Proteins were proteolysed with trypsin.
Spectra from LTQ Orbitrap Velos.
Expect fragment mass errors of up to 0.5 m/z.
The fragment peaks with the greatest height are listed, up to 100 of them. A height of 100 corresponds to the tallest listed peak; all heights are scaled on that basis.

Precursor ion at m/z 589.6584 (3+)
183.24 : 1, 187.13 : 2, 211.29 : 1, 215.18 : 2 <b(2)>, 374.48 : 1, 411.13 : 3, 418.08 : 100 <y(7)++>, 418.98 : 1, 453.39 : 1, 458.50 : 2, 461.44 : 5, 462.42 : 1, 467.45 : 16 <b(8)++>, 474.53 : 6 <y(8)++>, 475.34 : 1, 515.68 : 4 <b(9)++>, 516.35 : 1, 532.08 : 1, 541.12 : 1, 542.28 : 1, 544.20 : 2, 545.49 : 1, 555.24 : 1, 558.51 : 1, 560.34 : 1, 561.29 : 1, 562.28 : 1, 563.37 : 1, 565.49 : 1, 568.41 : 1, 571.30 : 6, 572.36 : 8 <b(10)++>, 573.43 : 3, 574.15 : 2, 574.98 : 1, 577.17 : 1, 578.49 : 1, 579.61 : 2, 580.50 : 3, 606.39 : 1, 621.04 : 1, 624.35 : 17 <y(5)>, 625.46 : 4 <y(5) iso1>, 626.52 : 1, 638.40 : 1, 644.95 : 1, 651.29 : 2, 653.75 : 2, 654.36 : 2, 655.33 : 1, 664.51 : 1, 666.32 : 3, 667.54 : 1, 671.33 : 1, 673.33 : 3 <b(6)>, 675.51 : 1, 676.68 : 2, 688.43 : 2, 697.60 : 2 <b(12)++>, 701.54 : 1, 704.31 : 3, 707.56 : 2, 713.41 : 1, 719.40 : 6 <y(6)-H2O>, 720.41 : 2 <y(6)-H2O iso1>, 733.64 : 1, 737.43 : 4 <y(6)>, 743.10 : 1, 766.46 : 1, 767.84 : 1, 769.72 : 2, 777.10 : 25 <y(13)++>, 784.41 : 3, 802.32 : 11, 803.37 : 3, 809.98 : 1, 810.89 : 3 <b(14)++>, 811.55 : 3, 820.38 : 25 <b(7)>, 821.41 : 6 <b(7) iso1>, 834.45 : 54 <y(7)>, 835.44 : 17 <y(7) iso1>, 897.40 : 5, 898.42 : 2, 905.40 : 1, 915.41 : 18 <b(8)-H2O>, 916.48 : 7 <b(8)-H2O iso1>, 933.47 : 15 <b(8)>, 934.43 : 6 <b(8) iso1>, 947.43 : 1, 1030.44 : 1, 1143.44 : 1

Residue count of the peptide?
15 amino acid residues.

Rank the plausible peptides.
TISLEEFLPIYSQVK, 99%